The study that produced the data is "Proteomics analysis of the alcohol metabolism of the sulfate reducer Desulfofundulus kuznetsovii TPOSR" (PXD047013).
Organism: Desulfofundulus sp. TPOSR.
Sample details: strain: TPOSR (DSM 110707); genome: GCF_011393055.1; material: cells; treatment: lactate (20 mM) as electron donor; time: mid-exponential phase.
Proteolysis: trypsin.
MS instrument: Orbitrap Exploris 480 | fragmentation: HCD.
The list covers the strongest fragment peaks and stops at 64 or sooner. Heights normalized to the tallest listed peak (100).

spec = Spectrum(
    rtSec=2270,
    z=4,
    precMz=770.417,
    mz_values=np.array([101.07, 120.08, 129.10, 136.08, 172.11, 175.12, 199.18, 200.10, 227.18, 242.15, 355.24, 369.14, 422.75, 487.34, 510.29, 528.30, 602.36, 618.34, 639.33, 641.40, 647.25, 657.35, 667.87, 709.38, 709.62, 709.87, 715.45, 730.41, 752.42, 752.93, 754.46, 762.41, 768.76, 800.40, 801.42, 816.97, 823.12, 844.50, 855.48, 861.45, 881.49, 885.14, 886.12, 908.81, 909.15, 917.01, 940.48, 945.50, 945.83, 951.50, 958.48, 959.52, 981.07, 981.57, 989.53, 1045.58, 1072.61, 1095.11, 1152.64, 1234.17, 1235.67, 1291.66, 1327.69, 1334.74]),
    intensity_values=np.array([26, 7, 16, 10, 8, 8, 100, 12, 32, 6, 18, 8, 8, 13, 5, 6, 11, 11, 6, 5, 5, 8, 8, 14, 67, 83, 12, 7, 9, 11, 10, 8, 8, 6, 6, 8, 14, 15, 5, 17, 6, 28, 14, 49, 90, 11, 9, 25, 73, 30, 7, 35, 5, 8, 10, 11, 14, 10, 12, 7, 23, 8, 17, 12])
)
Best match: LIQAADYDVEKAEKGIVYIDEIDKIAR (prob. 99%)
PTMs: none
Chemical formula: C138H224N34O45
Calculated monoisotopic mass: 3077.6285 Da
Explained intensity: 63%
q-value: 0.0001
Precursor neutral mass: 3077.639 Da
Stretches of unproven order: G15-I16, K24-A26
Peak labels: 101.07 (immonium Q); 136.08 (immonium Y); 172.11 (internal QA-CO); 175.12 (y1); 199.18 (a2); 200.10 (internal QA); 227.18 (b2); 242.15 (internal IQ); 355.24 (b3); 422.75 (y7²⁺); 487.34 (y4); 602.36 (y5); 618.34 (y10²⁺); 667.87 (y11²⁺); 715.45 (y6); 730.41 (y19³⁺); 752.93 (y13²⁺); 768.76 (y20³⁺); 816.97 (y14²⁺); 823.12 (y21³⁺); 844.50 (y7); 861.45 (y22³⁺); 881.49 (y15²⁺); 885.14 (y23³⁺); 908.81 (y24³⁺); 909.15 (y24³⁺ 13C); 917.01 (y16²⁺); 951.50 (y25³⁺); 959.52 (y8); 981.07 (y17²⁺); 981.57 (y17²⁺ 13C); 1045.58 (y18²⁺); 1072.61 (y9); 1095.11 (y19²⁺); 1152.64 (y20²⁺); 1234.17 (y21²⁺); 1235.67 (y10); 1291.66 (y22²⁺); 1334.74 (y11)